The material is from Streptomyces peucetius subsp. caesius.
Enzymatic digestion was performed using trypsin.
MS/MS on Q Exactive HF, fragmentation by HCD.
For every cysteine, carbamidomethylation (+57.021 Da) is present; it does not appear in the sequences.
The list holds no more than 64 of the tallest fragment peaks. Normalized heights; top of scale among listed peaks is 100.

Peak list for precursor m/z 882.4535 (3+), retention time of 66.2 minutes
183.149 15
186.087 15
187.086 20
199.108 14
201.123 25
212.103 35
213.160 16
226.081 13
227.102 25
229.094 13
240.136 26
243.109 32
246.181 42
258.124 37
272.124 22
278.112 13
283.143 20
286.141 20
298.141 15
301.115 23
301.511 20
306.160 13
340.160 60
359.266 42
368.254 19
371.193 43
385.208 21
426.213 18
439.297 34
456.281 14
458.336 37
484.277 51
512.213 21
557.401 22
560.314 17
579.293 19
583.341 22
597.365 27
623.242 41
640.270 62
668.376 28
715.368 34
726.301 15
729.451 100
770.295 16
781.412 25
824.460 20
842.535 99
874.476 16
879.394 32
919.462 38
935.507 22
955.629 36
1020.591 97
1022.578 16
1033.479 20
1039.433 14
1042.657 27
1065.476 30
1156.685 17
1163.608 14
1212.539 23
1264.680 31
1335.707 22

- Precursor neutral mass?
  Mass (neutral) 2644.339 Da, computed as (m/z − 1.00728) × 3.

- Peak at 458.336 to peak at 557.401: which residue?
  The spacing of 99.065 matches valine (V), whose residue mass is 99.068.

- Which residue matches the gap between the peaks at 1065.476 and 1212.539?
  Gap of 147.063 observed, consistent with residue mass 147.068 for phenylalanine (F).

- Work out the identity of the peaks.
  y7: 729.451
y8: 842.535
b7: 640.270
int(PNQ): 340.160
int(GDVV): 371.193
y3: 359.266
y2: 246.181
b7-NH3: 623.242
y4: 458.336
y9: 955.629
b10: 879.394
b11: 1065.476
y10: 1042.657
int(PAA): 240.136
b12: 1212.539
b4: 301.115
int(GDV): 272.124
y5: 557.401
int(IGDV): 385.208
b6: 512.213
int(IGD): 286.141
int(PNQPAA): 579.293
int(PAAW): 426.213
y11: 1156.685
b3: 186.087

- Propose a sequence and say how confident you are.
  GAGDPNQPAAWFYNNSLIGDVVIVK
Reliability: confident

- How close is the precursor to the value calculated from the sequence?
  m/z calculated: 882.4501. Resulting error: +3.8 ppm.

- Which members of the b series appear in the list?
  b3, b4, b6, b7, b10, b11 and b12.